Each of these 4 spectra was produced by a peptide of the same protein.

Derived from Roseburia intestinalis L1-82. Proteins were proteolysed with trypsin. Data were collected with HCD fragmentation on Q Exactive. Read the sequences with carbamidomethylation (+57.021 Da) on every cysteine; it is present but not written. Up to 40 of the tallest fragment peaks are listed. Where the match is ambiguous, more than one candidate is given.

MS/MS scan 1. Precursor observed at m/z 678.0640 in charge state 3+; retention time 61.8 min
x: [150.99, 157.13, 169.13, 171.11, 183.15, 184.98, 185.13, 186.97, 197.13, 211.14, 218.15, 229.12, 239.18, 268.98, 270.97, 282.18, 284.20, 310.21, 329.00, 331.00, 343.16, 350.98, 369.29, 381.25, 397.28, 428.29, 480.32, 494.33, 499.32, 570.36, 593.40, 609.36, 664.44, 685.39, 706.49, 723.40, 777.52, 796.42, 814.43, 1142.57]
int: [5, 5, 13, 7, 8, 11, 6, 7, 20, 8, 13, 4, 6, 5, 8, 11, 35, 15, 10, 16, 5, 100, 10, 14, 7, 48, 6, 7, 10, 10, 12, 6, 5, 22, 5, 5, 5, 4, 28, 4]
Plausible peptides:
1) IGIIPVIALDNVEDAAPLAK, probability 99%
Annotated peaks:
157.13,int IA-CO
169.13,int PV-CO
171.11,b(2)
183.15,int IP-CO
185.13,int IA
197.13,int PV
211.14,int IP
218.15,y(2)
229.12,int LD
282.18,int APL
284.20,b(3)
310.21,int IPV
343.16,int LDN
369.29,a(4)
381.25,int GIIP
397.28,b(4)
428.29,y(4)
494.33,b(5)
499.32,y(5)
570.36,y(6)
593.40,b(6)
609.36,int PVIALD
685.39,y(7)
706.49,b(7)
777.52,b(8)
796.42,y(8)-H2O
814.43,y(8)
1142.57,y(11)

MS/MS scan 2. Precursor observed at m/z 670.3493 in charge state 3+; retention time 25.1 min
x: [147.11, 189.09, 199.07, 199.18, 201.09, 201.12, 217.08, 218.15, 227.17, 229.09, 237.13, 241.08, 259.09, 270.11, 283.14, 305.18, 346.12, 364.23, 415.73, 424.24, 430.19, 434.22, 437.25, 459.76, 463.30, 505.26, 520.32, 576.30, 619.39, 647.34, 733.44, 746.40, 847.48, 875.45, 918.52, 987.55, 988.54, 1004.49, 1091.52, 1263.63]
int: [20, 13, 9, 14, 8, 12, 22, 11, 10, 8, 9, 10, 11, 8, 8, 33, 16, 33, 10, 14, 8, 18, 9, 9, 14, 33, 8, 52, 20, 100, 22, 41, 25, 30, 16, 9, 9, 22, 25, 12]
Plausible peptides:
1) LLHVGVNNASEEVAAAESAK, probability 99%
Annotated peaks:
147.11,y(1)
189.09,int SE-CO
199.07,int SE-H2O
199.18,a(2)
201.09,int AE
201.12,y(2)-NH3
217.08,int SE
218.15,y(2)
227.17,b(2)
229.09,int NN
237.13,int HV
241.08,int EE-H2O
259.09,int EE
305.18,y(3)
346.12,int SEE
364.23,b(3)
415.73,b(8)-NH3 2+
424.24,b(8) 2+
434.22,y(4)
459.76,b(9) 2+
463.30,b(4)
505.26,y(5)
520.32,b(5)
576.30,y(6)
619.39,b(6)
647.34,y(7)
733.44,b(7)
746.40,y(8)
847.48,b(8)
875.45,y(9)
918.52,b(9)
1004.49,y(10)
1091.52,y(11)
1263.63,b(12)

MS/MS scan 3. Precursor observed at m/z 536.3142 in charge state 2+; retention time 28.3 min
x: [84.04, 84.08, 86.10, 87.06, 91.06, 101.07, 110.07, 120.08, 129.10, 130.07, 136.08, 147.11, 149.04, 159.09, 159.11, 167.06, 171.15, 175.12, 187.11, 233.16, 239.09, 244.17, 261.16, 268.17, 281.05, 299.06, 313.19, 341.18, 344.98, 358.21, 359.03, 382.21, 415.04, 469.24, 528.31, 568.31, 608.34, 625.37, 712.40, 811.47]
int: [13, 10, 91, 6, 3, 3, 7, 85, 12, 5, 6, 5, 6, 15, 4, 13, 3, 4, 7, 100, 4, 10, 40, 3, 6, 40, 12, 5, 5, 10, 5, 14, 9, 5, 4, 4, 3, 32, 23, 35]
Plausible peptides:
1) FIVSPGLNPK, probability 99%
Annotated peaks:
84.08,immonium K-NH3
86.10,immonium L/I
87.06,immonium N
120.08,immonium F
129.10,y(1)-H2O
147.11,y(1)
159.11,int VS-CO
187.11,int VS
233.16,a(2)
244.17,y(2)
261.16,b(2)
268.17,int PGL
313.19,y(6) 2+
341.18,y(3)-NH3
358.21,y(3)
382.21,int PGLN
528.31,y(5)
608.34,y(6)-NH3
625.37,y(6)
712.40,y(7)
811.47,y(8)

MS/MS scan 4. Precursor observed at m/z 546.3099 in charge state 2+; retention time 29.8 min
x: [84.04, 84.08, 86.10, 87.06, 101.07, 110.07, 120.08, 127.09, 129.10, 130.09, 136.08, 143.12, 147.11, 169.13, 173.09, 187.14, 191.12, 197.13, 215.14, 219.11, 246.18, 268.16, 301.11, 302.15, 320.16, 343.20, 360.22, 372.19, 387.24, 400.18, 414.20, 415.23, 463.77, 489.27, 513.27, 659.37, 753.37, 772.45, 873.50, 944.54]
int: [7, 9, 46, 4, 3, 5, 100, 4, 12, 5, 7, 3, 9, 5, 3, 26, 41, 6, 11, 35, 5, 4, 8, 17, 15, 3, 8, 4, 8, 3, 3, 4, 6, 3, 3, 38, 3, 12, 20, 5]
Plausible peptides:
1) FATLLGENVK, probability 99%
Annotated peaks:
84.04,immonium E-H2O
84.08,immonium K-NH3
86.10,immonium L/I
87.06,immonium N
120.08,immonium F
129.10,y(1)-H2O
130.09,y(1)-NH3
147.11,y(1)
173.09,int AT
187.14,int TL-CO
191.12,a(2)
197.13,int TL-H2O
215.14,int TL
219.11,b(2)
246.18,y(2)
301.11,int GEN
302.15,b(3)-H2O
320.16,b(3)
343.20,y(3)-NH3
360.22,y(3)
400.18,int GENV
414.20,int LGEN
415.23,b(4)-H2O
463.77,y(9)-H2O 2+
489.27,y(4)
659.37,y(6)
772.45,y(7)
873.50,y(8)
944.54,y(9)

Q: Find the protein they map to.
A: 2-dehydro-3-deoxy-phosphogluconate aldolase (eda, C7G665).

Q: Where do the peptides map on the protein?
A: IGIIPVIALDNVEDAAPLAK (11-30), FIVSPGLNPK (86-95), LLHVGVNNASEEVAAAESAK (212-231), FATLLGENVK (232-241).

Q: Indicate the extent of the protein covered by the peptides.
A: That is 60 of 320 residues, so 19%.